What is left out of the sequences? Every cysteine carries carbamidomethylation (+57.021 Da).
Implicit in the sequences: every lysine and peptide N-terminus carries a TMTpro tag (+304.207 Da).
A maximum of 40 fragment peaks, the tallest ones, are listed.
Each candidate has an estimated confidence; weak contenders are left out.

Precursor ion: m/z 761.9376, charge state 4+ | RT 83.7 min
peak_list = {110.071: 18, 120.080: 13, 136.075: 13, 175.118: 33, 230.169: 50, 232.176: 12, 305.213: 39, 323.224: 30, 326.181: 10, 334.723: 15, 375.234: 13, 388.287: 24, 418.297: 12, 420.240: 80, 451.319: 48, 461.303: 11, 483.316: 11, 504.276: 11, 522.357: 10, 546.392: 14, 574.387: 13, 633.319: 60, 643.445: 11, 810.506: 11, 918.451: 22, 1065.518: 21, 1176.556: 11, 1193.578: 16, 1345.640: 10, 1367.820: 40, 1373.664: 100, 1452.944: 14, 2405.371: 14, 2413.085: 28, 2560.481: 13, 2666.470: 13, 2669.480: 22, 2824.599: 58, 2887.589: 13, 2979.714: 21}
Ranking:
- N(+0.98)LKPIKPM(+15.99)QFLGDEETVR (confidence 45%)
- N(+0.98)LKPIKP(+15.99)MQFLGDEETVR (confidence 25%)
- N(+0.98)LKP(+15.99)IKPMQFLGDEETVR (confidence 25%)
Same sequence; the site is what is uncertain.
Precursor neutral mass: 3043.721 Da
Fragment matches (best match): 120.080: Imm-F, 175.118: y1, 305.213: whole tag, 375.234: y3, 420.240: b1, 483.316: b3 2+, 504.276: y4, 633.319: y5, 643.445: LKP internal, 918.451: y8, 1065.518: y9, 1176.556: y10-NH3, 1193.578: y10, 1373.664: y12-CH4SO

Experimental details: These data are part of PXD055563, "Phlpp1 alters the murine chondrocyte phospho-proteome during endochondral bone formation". The sample was sourced from Mus musculus. Sample conditions: material: chondrocytes; extract: total protein (unenriched); fraction: 11. Protein cleavage by trypsin. Measurements were performed with Orbitrap Fusion Lumos as the instrument.